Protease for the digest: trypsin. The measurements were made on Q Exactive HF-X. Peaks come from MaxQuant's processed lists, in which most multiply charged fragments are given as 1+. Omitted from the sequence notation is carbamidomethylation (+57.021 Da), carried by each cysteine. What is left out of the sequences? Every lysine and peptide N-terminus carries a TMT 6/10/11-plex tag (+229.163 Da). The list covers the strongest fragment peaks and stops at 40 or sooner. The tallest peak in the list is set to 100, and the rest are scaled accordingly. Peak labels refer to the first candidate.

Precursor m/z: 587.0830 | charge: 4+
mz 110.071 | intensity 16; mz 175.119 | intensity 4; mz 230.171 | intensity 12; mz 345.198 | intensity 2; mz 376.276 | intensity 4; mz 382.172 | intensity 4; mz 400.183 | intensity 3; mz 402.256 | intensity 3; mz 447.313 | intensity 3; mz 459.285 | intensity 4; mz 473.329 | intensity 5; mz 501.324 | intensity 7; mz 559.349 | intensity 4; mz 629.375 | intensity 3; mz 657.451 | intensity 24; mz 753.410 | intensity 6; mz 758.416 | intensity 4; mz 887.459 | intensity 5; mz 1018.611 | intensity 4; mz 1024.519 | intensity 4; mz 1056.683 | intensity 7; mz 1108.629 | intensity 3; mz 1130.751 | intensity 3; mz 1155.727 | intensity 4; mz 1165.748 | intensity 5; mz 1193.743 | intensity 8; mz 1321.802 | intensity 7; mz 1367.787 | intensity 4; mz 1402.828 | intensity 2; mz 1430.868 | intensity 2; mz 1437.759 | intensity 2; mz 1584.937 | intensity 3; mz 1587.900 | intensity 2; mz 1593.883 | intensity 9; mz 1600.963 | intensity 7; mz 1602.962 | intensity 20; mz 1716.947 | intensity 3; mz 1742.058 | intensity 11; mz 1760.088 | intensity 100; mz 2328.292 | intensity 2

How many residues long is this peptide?
Number of residues: 15.

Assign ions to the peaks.
175.119 y1, 629.375 y5, 758.416 y6, 887.459 y7, 1024.519 y8, 1056.683 b5, 1193.743 b6, 1321.802 b7, 1587.900 b9, 1716.947 b10, 1165.748 a6, 110.071 imm(H), 230.171 cleaved tag

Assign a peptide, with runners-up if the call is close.
LQVKEHQHEEIQNVR
ID confidence: 99%

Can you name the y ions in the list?
y1, y5, y6, y7 and y8.